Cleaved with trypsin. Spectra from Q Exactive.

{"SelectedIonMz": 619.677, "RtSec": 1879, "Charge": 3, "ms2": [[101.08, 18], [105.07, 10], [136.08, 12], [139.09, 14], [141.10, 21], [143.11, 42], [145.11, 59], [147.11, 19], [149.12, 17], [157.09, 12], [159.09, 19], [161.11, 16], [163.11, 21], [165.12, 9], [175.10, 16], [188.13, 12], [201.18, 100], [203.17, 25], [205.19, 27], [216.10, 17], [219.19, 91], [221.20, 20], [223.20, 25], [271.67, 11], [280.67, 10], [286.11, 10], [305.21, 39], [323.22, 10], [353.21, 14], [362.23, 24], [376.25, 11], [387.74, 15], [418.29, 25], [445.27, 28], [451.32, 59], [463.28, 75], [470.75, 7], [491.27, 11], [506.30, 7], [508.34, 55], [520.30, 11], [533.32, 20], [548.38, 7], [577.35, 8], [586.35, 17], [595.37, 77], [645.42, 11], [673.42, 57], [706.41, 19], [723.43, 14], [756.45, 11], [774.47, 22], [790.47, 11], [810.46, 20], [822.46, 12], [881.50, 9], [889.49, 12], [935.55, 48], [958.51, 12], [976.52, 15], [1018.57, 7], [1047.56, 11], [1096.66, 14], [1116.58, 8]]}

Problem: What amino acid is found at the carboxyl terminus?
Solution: Lysine, symbol K.

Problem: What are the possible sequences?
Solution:
  [+304.2054]-GTPLTN[+0.9840]SASQSGK[+304.2054] (confidence 99%)

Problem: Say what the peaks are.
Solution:
- 451.32: y1 +K[+304.2054]
- 508.34: y2 +G
- 595.37: y3 +S
- 723.43: y4 +Q
- 810.46: y5 +S
- 881.50: y6 +A
- 362.23: b1 +[+304.2054]-G
- 463.28: b2 +T
- 673.42: b4 +PL
- 774.47: b5 +T
- 889.49: b6 +N[+0.9840]
- 976.52: b7 +S
- 1047.56: b8 +A
- 577.35: y3-H2O
- 706.41: y4-NH3
- 353.21: y4-H2O^2+
- 445.27: b2-H2O
- 756.45: b5-H2O
- 958.51: b7-H2O
- 1116.58: b9-H2O
- 645.42: a4
- 305.21: tag ion

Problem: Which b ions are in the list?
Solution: b1, b2, b4, b5, b6, b7 and b8.

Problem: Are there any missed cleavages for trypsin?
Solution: It has none.

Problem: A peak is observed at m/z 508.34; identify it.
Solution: Ion: y2. m/z: 508.34. Corresponds to the last 2 residues (GK), charge 1+.